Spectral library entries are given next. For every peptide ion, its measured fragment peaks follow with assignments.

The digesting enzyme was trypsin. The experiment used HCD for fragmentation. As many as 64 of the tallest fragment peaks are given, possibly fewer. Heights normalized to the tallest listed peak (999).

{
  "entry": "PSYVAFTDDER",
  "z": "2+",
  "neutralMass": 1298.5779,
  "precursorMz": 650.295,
  "mz_array": [94.814, 94.825, 110.070, 120.080, 123.936, 129.101, 136.058, 136.074, 147.111, 153.100, 153.567, 157.076, 157.095, 167.080, 175.118, 178.254, 185.091, 201.107, 223.106, 229.098, 235.142, 251.103, 263.138, 288.198, 294.181, 304.160, 305.159, 325.808, 330.144, 344.195, 348.155, 349.163, 378.179, 402.171, 405.217, 419.213, 447.224, 476.252, 490.265, 500.248, 518.262, 534.211, 632.338, 633.327, 635.263, 759.393, 782.329, 852.991, 853.366, 855.392, 952.433, 954.460, 1069.543, 1115.502, 1202.527, 1212.519],
  "intensity_array": [18, 18, 18, 25, 18, 54, 14, 189, 22, 32, 16, 15, 159, 126, 131, 45, 370, 32, 42, 43, 99, 47, 47, 26, 24, 478, 54, 23, 333, 58, 465, 58, 28, 24, 42, 271, 146, 28, 63, 33, 57, 46, 65, 70, 168, 38, 469, 32, 999, 47, 473, 35, 27, 324, 330, 32],
  "ion": ["", "", "", "Imm-F", "", "", "", "Imm-Y", "", "", "", "", "a2", "b2-H2O", "y1", "", "b2", "", "int. SY-CO", "", "int. YV-CO", "int. SY", "int. YV", "", "", "y2", "", "", "b3-H2O", "", "b3", "", "", "", "", "", "b4", "", "a5", "b5-H2O", "b5", "y4", "", "", "y5", "", "y6", "", "y7", "", "y8", "", "", "y9", "y10", ""]
}
Match confidence: secure

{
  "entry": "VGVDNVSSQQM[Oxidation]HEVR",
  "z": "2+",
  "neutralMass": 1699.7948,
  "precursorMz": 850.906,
  "mz_array": [129.102, 136.075, 147.113, 175.118, 178.257, 179.030, 201.123, 272.123, 274.187, 286.139, 313.113, 371.193, 379.074, 386.168, 389.251, 440.217, 450.112, 468.208, 485.238, 539.281, 540.286, 567.276, 568.290, 568.792, 584.303, 621.738, 623.331, 640.344, 658.357, 665.810, 691.266, 723.331, 726.392, 746.788, 756.098, 796.430, 801.370, 810.402, 815.376, 818.907, 823.247, 833.449, 841.410, 841.897, 842.399, 842.889, 858.221, 866.474, 867.465, 966.470, 1030.477, 1038.521, 1039.513, 1053.505, 1099.528, 1117.505, 1128.546, 1135.573, 1136.575, 1152.563, 1206.615, 1207.605, 1216.575, 1266.615],
  "intensity_array": [87, 72, 84, 186, 105, 73, 95, 65, 96, 66, 110, 76, 94, 89, 74, 102, 131, 186, 116, 106, 136, 91, 87, 111, 85, 69, 63, 64, 90, 117, 123, 89, 102, 77, 99, 76, 163, 97, 90, 300, 73, 62, 86, 132, 210, 68, 66, 158, 163, 117, 131, 64, 102, 585, 68, 595, 75, 570, 999, 99, 66, 193, 177, 75],
  "ion": ["a2", "", "", "y1", "", "", "", "int. GVD", "y2", "", "", "b4", "", "int. GVDN", "", "", "", "b5-NH3", "b5", "", "y4", "b6-NH3", "", "", "b6", "", "", "", "", "y11++", "", "y12++", "", "", "", "", "y14++", "", "y6", "precursor-CH4SO++", "", "", "", "precursor-H2O++", "precursor-NH3++", "", "", "", "", "y8-CH4SO", "y8", "", "", "y9-CH4SO", "", "y9", "", "", "", "", "", "", "y10", "y11-CH4SO"]
}
Match confidence: secure